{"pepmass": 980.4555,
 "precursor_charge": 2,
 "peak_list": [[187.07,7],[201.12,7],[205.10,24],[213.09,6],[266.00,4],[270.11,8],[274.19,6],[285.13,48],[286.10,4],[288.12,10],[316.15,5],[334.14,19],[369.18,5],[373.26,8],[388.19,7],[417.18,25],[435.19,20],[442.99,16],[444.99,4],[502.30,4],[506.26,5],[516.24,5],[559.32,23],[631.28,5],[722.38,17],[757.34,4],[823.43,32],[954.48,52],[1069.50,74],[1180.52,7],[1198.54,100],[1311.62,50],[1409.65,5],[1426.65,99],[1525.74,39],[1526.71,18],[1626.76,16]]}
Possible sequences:
1. FGETVDLEDMTYGEVVR (99%)
Modifications: none; Theoretical neutral mass: 1958.8932 Da; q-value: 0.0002; Measured neutral mass: 1958.896 Da; Order not fixed by the main ion series: F1-G2, V16-R17
Marked peaks:
- internal GE, 187.07
- internal TV, 201.12
- b2+, 205.10
- internal GET-H2O, 270.11
- y2+, 274.19
- internal GET, 288.12
- internal TVD, 316.15
- b3+, 334.14
- y3+, 373.26
- b4-H2O+, 417.18
- b4+, 435.19
- y4+, 502.30
- b5-H2O+, 516.24
- y5+, 559.32
- b6-H2O+, 631.28
- y6+, 722.38
- y7+, 823.43
- y8+, 954.48
- y9+, 1069.50
- y10-H2O+, 1180.52
- y10+, 1198.54
- y11+, 1311.62
- y12+, 1426.65
- y14+, 1626.76

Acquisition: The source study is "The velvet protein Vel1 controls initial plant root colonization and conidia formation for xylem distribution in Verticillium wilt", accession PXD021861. Species sampled: Verticillium dahliae JR2. Sample conditions: strain: JR2; material: mycelium; medium: potato dextrose medium; time: 72 h growth; extract: GFP-Trap affinity pull-down. Cleavage enzyme: trypsin. What were the spectra measured on? Q Exactive HF. The software merged each recognised isotope cluster into one peak at charge 1.